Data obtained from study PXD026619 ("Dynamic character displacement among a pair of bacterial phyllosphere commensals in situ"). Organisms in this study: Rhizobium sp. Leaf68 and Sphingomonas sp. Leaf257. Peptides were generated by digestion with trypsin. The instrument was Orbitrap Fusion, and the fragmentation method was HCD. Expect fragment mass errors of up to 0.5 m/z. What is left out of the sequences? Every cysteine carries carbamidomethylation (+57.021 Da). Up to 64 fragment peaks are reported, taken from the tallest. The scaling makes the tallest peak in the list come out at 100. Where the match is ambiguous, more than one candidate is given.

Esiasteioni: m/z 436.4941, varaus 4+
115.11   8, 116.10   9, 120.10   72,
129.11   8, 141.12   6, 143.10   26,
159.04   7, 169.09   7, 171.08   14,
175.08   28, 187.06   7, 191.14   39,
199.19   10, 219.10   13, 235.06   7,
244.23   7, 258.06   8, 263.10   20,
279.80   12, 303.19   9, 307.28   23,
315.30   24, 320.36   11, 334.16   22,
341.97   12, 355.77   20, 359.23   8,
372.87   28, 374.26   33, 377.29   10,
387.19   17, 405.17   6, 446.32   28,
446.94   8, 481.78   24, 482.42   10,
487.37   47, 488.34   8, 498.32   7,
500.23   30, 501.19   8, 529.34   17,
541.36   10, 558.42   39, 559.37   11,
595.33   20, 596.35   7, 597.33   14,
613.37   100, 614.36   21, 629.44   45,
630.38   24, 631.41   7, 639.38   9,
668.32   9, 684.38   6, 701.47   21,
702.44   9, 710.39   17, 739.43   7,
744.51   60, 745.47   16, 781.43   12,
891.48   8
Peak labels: y1+ (175.08); y2+ (303.19); y3+ (374.26); y4+ (487.37); y4++ (244.23); y5+ (558.42); y5++ (279.80); y6+ (629.44); y6++ (315.30); y7+ (744.51); y7++ (372.87); y8+ (891.48); y8++ (446.32); y9++ (481.78); b4+ (498.32); b5+ (613.37); b5++ (307.28); b6+ (710.39); b6++ (355.77); b7+ (781.43); b9++ (500.23); y5-NH3+ (541.36); b5-H2O+ (595.33); a2+ (199.19); imm. F (120.10); y4+ 13C (488.34); y5+ 13C (559.37); b5+ 13C (614.36); y6+ 13C (630.38); y7+ 13C (745.47)
Best hit: LIRDDPAAFDAALAKR (confidence 99%)
Mods: none | Calculated monoisotopic mass: 1741.9475 Da | Bonds covered: 12 of 15 | From protein: Serine--tRNA ligase (serS, A0ABU5LPI1) | Observed mass: 1741.947 Da | Order taken from the database: L1-D4